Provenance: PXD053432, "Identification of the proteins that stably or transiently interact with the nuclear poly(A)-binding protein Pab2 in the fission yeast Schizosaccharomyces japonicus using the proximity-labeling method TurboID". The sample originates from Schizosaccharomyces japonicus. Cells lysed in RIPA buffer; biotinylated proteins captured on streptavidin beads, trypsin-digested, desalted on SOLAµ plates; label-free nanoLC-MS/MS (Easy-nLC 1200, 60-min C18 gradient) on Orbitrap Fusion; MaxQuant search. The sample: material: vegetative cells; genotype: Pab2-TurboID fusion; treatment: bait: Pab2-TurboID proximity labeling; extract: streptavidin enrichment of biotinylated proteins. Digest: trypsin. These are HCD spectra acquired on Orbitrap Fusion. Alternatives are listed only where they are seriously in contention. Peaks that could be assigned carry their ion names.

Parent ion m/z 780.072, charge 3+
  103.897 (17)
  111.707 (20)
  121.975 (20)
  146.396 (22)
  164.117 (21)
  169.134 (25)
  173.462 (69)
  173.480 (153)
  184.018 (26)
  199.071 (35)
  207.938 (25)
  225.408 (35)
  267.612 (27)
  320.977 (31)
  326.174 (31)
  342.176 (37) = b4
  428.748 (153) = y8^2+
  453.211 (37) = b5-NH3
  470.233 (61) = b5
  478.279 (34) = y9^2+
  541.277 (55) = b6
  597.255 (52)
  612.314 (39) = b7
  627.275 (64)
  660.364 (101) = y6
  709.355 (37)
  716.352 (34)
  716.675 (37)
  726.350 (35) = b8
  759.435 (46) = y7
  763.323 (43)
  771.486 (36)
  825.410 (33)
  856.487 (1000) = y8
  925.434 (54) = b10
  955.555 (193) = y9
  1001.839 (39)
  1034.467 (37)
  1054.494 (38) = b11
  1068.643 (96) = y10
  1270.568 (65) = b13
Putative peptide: AQAAQAANAQESEIVPVEVSLGR
Estimated probability: 99%
Modifications: none
Elemental formula: C98H164N30O36
Monoisotopic mass: 2337.1925 Da
Intensity explained: 68%
Bond coverage: 12 of 22
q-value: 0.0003
Source protein: acetyl-CoA C-acetyltransferase (erg10, B6JVK0)
Location: 188-210
Protein's organism: Schizosaccharomyces japonicus
Precursor neutral mass: 2337.194 Da
Order not fixed by the main ion series: A1-A4, A9-Q10, S12-E13, E18-R23